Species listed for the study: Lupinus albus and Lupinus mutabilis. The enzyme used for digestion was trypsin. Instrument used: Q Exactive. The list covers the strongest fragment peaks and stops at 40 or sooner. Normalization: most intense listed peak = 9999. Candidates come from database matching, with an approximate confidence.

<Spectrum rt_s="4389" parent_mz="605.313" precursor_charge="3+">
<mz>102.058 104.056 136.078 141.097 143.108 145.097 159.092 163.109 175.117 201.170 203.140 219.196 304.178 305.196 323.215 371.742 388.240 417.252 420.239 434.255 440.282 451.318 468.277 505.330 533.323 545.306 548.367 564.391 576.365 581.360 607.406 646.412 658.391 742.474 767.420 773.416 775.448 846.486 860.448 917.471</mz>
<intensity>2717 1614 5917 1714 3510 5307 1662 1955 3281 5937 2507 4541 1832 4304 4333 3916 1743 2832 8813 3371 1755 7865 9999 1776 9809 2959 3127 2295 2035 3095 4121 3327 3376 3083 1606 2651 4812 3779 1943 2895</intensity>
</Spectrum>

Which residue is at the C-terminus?
Arginine (R).

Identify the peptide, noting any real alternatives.
[iTRAQ8plex]-YIGDGSGSDLQLER
Probability: 0.99
Close rivals: none found

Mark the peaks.
ion	m/z
imm. Y	136.078
y1	175.117
a1	440.282
b1	468.277
y4	545.306
b2	581.360
y5	658.391
y6	773.416
y7	860.448
y8	917.471

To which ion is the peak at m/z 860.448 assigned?
Peak at m/z 860.448, assigned y7: the last 7 residues (SDLQLER), charge 1+.